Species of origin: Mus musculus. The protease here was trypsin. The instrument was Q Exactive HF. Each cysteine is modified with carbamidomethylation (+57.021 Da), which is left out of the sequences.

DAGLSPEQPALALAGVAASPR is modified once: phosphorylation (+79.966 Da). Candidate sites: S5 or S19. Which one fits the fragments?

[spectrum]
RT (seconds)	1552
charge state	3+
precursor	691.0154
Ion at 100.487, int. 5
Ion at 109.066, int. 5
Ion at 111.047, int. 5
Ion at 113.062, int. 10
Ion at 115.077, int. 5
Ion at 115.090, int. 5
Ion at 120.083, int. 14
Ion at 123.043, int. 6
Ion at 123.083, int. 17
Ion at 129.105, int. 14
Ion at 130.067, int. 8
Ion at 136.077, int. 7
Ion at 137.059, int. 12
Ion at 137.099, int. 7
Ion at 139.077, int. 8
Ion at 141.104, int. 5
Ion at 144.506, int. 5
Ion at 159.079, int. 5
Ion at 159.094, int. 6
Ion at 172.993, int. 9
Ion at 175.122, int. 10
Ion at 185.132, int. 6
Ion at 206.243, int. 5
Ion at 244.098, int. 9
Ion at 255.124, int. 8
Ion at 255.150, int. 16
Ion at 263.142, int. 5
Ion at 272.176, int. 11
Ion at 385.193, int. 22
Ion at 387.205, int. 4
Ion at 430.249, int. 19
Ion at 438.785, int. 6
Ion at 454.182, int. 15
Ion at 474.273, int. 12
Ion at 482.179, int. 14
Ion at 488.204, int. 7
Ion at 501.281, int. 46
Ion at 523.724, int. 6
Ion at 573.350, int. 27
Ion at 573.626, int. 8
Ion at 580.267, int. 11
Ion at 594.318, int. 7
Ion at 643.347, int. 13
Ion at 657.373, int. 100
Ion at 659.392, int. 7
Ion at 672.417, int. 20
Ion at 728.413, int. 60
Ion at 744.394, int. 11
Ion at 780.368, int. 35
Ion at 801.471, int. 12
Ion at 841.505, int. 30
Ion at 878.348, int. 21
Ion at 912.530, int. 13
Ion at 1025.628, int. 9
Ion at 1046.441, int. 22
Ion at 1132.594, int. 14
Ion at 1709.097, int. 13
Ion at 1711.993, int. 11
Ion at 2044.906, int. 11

So it is S5: DAGLS(ph)PEQPALALAGVAASPR. The modification must be on S5, not on S19, to fit y5 at 501.281, y7 at 657.373 and y8 at 728.413.

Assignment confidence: 0.99
Fragment matches: 175.122: y1; 272.176: y2; 430.249: y4; 501.281: y5; 657.373: y7; 728.413: y8; 841.505: y9; 912.530: y10; 1025.628: y11; 244.098: b3; 878.348: b8; 1046.441: b10; 255.150: y2-NH3; 780.368: b8-H3PO4; 1132.594: b12-H3PO4; 159.079: a2; 185.132: int. AL